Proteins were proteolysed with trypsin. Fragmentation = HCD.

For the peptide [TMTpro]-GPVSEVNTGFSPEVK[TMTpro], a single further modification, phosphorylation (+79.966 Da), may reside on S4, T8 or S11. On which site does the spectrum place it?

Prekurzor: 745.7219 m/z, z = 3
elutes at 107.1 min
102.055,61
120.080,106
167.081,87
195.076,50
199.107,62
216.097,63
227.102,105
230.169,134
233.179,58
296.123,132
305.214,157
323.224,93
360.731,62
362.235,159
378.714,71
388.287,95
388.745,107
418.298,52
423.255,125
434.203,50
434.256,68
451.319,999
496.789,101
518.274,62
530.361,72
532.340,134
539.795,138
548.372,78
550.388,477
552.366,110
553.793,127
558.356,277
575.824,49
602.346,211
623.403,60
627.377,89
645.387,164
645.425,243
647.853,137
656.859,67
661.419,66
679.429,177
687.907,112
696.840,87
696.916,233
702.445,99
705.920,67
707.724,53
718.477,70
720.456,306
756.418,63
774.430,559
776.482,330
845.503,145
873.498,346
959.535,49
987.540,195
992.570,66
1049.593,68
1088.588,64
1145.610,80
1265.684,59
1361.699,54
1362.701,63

The site is S11: [TMTpro]-GPVSEVNTGFS[Phospho]PEVK[TMTpro]. Supporting ion data: b8+ at 1088.588 and b9+ at 1145.610. Fit: S11, not T8. Fits S11, not S4: b5+ at 774.430, b6+ at 873.498 and b7+ at 987.540.

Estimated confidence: confident
Marked peaks: E immonium = 102.055, F immonium = 120.080, PE-CO internal = 199.107, NT internal = 216.097, PE internal = 227.102, intact tag = 305.214, b1+ = 362.235, y4++ = 388.745, y5-H3PO4++ = 423.255, y1+ = 451.319, y6-H3PO4++ = 496.789, a3+ = 530.361, y2+ = 550.388, b3+ = 558.356, y8-H3PO4++ = 575.824, b4-H2O+ = 627.377, b4+ = 645.387, y3-H2O+ = 661.419, y3+ = 679.429, b5-H2O+ = 756.418, b5+ = 774.430, y4+ = 776.482, y5-H3PO4+ = 845.503, b6+ = 873.498, b7+ = 987.540, y6-H3PO4+ = 992.570, y7-H3PO4+ = 1049.593, b8+ = 1088.588, b9+ = 1145.610, b11-H3PO4+ = 1361.699, b11-H3PO4+ 13C = 1362.701